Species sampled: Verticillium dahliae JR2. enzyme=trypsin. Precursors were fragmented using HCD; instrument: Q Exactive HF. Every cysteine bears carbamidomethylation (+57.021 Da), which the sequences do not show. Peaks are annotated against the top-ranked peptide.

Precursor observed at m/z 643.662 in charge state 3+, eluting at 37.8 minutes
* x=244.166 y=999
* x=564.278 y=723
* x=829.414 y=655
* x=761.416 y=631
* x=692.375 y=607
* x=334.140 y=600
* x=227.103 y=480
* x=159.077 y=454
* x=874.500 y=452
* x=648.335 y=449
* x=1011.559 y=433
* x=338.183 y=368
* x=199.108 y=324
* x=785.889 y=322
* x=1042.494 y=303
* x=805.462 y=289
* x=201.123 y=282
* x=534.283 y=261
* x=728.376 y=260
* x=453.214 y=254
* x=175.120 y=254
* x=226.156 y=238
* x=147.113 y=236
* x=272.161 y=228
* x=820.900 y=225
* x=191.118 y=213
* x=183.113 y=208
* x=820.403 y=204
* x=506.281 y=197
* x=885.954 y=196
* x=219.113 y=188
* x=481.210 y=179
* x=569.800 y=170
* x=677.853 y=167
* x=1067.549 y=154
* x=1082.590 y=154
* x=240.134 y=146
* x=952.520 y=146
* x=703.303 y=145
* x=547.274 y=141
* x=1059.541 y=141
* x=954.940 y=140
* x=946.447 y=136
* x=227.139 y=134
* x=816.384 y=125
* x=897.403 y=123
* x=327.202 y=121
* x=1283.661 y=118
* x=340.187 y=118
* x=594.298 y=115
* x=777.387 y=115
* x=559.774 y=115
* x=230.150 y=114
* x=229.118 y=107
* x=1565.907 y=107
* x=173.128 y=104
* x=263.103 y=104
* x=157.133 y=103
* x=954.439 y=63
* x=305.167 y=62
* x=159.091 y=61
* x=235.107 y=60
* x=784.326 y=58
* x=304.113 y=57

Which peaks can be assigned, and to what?
159.077 (b2), 173.128 (internal-LS-28), 175.120 (y1), 183.113 (internal-LS-18), 201.123 (internal-LS), 244.166 (a3), 272.161 (b3), 304.113 (internal-SDT), 506.281 (y9^2), 547.274 (y5), 648.335 (y6), 677.853 (y13^2), 728.376 (y14^2), 761.416 (y7), 777.387 (y15-17^2), 785.889 (y15^2), 820.403 (y16-18^2), 820.900 (y16-17^2), 829.414 (y16^2), 874.500 (y8), 885.954 (y17^2), 1011.559 (y9), 1082.590 (y10), 1283.661 (y12)

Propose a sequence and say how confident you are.
SALSDTASNAHLITAATER, probability 0.99

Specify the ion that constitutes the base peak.
That's a3 at m/z 244.166, in other words the first 3 residues (SAL), charge 1+, minus CO.